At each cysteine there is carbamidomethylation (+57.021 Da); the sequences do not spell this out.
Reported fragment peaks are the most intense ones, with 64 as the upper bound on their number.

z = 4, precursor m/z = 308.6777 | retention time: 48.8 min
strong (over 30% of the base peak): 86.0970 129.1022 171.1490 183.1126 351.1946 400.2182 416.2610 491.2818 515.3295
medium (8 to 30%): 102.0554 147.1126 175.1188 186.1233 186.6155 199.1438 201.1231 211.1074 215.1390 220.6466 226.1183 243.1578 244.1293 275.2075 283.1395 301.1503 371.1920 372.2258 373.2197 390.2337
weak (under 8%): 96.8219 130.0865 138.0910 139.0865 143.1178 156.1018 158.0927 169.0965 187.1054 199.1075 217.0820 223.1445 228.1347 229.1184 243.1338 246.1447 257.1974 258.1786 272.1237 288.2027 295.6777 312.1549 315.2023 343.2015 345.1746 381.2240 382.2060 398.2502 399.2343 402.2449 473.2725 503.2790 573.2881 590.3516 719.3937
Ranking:
#1 GKDVIEVTDKK: very high, 99%
Modifications: none; Molecular formula: C53H94N14O19; Calculated monoisotopic mass: 1230.6820 Da; Share of listed intensity explained: 63%; Cleavages seen: 9 of 10; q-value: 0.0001; Residues whose order the peaks leave open: G1-K2
Fragment ions:
y1 +K	147.1126
y2 +K	275.2075
y3 +D	390.2337
y4 +T	491.2818
y4 2+	246.1447
y5 +V	590.3516
y5 2+	295.6777
y6 +E	719.3937
b2 +GK	186.1233
b3 +D	301.1503
b4 +V	400.2182
y1-H2O	129.1022
y1-NH3	130.0865
y2-H2O	257.1974
y2-NH3	258.1786
y3-H2O	372.2258
y3-H2O 2+	186.6155
y3-NH3 2+	187.1054
y4-H2O	473.2725
y6-H2O 2+	351.1946
b2-NH3	169.0965
b3-H2O	283.1395
b4-H2O	382.2060
internal VT-H2O	183.1126
internal VT	201.1231
internal EV-H2O	211.1074
internal IE-CO	215.1390
internal TD	217.0820
internal EV	229.1184
internal IE	243.1338
internal KD	244.1293
internal TDK	345.1746
imm. L/I	86.0970
imm. E	102.0554

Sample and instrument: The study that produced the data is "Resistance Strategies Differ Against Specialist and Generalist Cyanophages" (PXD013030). Sample details: organism: Synechococcus; treatment: uninfected. The protease used was trypsin. Spectra were acquired by HCD fragmentation; the instrument was Q Exactive.